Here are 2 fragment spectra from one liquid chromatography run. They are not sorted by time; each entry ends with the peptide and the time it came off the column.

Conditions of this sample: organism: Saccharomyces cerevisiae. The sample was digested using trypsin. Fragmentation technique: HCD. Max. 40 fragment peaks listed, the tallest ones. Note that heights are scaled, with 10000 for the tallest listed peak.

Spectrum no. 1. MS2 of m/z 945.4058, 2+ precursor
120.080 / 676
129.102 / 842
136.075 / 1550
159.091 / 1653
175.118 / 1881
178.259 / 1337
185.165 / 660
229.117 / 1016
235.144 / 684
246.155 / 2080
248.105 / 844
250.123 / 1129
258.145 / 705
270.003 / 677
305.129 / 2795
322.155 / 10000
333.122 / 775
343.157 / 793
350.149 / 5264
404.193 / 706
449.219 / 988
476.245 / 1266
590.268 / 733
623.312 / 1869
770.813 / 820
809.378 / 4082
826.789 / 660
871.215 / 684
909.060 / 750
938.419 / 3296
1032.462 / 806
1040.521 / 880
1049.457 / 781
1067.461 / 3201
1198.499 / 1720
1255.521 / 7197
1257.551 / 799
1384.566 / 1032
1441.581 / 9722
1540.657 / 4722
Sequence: WYVGEGMEEGEFTEAR
Estimated confidence: 0.99
Annotation: 175.12 y1 | 246.16 y2 | 476.25 y4 | 623.31 y5 | 809.38 y7 | 938.42 y8 | 1067.46 y9 | 1198.50 y10 | 1255.52 y11 | 1384.57 y12 | 1441.58 y13 | 1540.66 y14 | 350.15 b2 | 449.22 b3 | 1049.46 y9-H2O | 322.16 a2 | 343.16 internal VGEG | 120.08 immonium F | 136.08 immonium Y | 159.09 immonium W
Retention time: 92.5 min

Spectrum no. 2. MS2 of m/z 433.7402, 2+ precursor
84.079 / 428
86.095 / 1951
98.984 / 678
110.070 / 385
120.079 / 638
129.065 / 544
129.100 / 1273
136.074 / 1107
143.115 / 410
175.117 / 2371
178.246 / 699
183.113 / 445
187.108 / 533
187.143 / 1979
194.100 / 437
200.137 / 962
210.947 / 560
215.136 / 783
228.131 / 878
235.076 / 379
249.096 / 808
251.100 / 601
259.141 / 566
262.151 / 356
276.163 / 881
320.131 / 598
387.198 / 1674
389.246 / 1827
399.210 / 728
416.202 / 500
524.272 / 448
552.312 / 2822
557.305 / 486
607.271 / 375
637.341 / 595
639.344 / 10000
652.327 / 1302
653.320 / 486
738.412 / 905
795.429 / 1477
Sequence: AGVSYLTR
Estimated confidence: 0.99
Annotation: 175.12 y1 | 276.16 y2 | 389.25 y3 | 552.31 y4 | 639.34 y5 | 738.41 y6 | 795.43 y7 | 129.07 b2 | 228.13 b3 | 259.14 y2-NH3 | 200.14 a3 | 187.11 internal VS | 187.14 internal LT-CO | 215.14 internal LT | 251.10 internal SY | 86.10 immonium L/I | 136.07 immonium Y
Retention time: 64.7 min